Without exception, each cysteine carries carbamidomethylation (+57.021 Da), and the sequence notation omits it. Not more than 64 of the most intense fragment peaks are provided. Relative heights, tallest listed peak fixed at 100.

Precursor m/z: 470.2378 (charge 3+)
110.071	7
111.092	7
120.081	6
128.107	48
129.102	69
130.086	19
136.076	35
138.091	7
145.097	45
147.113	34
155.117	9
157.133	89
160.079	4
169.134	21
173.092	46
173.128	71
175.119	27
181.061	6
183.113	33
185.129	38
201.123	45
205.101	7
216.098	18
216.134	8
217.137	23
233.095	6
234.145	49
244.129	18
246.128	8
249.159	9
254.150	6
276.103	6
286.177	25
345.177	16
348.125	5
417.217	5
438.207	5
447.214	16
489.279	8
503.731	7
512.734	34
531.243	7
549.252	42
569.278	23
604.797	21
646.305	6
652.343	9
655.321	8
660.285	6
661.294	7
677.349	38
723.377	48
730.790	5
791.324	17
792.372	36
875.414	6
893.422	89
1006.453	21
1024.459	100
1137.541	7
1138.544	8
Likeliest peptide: VTAIMTDKGEESK - 99%
Modifications: none; Chemical formula: C58H101N15O23S; Monoisotopic mass: 1407.6915 Da; Matched intensity: 73%; Cleavages seen: 10 of 12; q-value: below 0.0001; Source protein: Tr-type G domain-containing protein (A0A3Q7GYB4); Location: 433-445; Protein's organism: Solanum lycopersicum; Precursor neutral mass: 1407.692 Da; Residues whose order the peaks leave open: G9-E11
Identified fragments: y(9) = 1024.459; y(8) = 893.422; int. AI-CO = 157.133; a(2) = 173.128; y(1)-H2O = 129.102; y(2) = 234.145; y(3)-H2O^2+ = 173.092; b(2) = 201.123; y(5) = 549.252; y(6) = 677.349; int. AI = 185.129; y(7) = 792.372; y(1) = 147.113; y(9)^2+ = 512.734; b(2)-H2O = 183.113; int. TAI = 286.177; y(10)^2+ = 569.278; y(11)^2+ = 604.797; y(9)-H2O = 1006.453; y(1)-NH3 = 130.086; int. DK = 244.129; y(3)-H2O = 345.177; y(8)^2+ = 447.214; y(12)^2+ = 655.321; y(10) isotope = 1138.544; y(2)-H2O = 216.134; y(5)-H2O = 531.243; y(10) = 1137.541; int. MT-CO = 205.101; y(9)-H2O^2+ = 503.731; int. MT = 233.095; b(3)-H2O = 254.150; y(8)-H2O = 875.414; int. TAIM = 417.217; int. MTD = 348.125; y(8)-H2O^2+ = 438.207

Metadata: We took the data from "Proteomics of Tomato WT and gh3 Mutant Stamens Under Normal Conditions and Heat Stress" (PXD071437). Species of origin: Solanum lycopersicum. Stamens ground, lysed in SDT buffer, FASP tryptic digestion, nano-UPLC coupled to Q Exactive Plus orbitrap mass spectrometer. The sample: strain: Micro-Tom; material: stamens from 10 mm floral buds. Protease used: trypsin.